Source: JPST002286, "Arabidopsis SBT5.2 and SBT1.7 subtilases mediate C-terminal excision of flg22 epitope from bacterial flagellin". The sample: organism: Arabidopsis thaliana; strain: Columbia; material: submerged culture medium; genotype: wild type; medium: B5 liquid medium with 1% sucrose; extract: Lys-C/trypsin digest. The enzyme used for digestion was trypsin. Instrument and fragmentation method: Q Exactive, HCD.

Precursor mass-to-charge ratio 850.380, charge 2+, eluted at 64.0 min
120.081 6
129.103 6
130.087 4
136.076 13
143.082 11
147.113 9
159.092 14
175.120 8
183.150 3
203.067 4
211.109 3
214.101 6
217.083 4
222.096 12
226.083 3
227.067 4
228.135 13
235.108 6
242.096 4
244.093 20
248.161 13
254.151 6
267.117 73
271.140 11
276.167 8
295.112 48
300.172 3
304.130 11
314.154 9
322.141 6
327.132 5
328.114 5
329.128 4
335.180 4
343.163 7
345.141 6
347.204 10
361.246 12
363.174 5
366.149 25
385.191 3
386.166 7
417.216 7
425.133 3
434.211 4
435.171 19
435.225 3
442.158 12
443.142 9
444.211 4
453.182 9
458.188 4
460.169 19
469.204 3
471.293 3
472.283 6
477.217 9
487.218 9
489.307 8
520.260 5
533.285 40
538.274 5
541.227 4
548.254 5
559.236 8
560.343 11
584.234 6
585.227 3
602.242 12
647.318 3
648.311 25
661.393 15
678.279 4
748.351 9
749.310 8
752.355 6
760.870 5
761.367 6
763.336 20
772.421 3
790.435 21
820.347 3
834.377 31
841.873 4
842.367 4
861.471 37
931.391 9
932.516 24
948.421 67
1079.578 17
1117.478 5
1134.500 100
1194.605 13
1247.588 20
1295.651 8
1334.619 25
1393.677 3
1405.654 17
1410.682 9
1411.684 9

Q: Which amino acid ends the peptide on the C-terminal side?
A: That is arginine (R).

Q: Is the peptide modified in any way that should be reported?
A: No, none to report.

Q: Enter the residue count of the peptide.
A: 14 amino acid residues.

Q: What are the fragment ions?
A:
* 1134.50 = y9
* 267.12 = a2
* 948.42 = y8
* 295.11 = b2
* 533.29 = y4
* 834.38 = y7
* 1334.62 = y11
* 366.15 = b3
* 648.31 = y5
* 1247.59 = y10
* 763.34 = y6
* 435.17 = b4-H2O
* 1405.65 = y12
* 159.09 = imm(W)
* 136.08 = imm(Y)
* 304.13 = int(YAS-H2O)
* 347.20 = y3
* 453.18 = b4
* 931.39 = y8-NH3
* 175.12 = y1
* 559.24 = y9-NH3²⁺
* 276.17 = y2
* 235.11 = int(YA)
* 322.14 = int(YAS)
* 548.25 = b5-H2O
* 1117.48 = y9-NH3
* 841.87 = prec-NH3²⁺
* 300.17 = int(LW)
* 435.23 = int(YASL)

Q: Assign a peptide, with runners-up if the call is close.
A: MYASLWNADDWATR
Posterior probability: 99%